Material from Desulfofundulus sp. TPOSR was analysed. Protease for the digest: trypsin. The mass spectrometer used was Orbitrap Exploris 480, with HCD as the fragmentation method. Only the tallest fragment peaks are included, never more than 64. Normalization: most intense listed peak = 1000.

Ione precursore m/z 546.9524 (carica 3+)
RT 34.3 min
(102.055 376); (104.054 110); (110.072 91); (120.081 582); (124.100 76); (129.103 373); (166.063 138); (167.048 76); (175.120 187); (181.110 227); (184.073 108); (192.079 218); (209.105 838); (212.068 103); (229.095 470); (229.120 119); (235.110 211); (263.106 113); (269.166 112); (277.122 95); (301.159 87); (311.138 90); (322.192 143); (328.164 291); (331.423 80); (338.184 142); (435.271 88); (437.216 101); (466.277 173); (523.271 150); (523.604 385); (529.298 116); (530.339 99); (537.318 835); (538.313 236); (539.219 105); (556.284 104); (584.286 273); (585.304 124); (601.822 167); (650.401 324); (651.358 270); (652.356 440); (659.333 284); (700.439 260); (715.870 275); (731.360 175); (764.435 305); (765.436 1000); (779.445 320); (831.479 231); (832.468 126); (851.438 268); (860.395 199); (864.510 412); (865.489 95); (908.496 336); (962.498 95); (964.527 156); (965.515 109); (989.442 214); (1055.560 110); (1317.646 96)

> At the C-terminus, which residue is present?
R = arginine.

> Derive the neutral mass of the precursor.
1637.835 Da [(m/z − 1.00728) × 3].

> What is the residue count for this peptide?
13 residues.

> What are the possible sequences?
1. AHIDFFEEIAKYR	almost certain

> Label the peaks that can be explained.
102.055 is immonium E | 110.072 is immonium H | 120.081 is immonium F | 175.120 is y1 | 181.110 is a2 | 209.105 is b2 | 229.120 is ID internal | 235.110 is DF-28 internal | 263.106 is DF internal | 269.166 is y4(2+) | 277.122 is FE internal | 322.192 is b3 | 338.184 is y2 | 437.216 is b4 | 466.277 is y3 | 523.271 is y12(3+) | 537.318 is y4 | 539.219 is DFFE internal | 584.286 is b5 | 601.822 is y9(2+) | 650.401 is y5 | 659.333 is y10(2+) | 715.870 is y11(2+) | 731.360 is b6 | 779.445 is y6 | 860.395 is b7 | 908.496 is y7 | 989.442 is b8 | 1055.560 is y8 | 1317.646 is y10